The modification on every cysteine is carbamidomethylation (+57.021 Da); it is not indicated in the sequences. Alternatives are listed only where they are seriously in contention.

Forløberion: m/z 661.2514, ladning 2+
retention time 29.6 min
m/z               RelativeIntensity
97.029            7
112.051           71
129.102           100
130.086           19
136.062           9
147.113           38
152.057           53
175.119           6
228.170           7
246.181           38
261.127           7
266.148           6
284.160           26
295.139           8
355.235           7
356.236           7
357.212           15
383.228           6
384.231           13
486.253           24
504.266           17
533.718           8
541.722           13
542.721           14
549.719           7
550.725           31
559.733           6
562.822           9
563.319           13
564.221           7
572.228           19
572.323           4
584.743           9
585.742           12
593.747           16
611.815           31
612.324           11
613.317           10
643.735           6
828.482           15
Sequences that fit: no confident match

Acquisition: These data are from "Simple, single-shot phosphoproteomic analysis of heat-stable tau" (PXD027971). Organisms in this study: Macaca mulatta and Rattus norvegicus. The sample: material: dorsolateral prefrontal cortex; time: 28.6 years of age; age group: aged; extract: heat-stable fraction, TiO2 phosphopeptide enrichment. Proteins were cut into peptides with trypsin. Spectra were acquired on Q Exactive.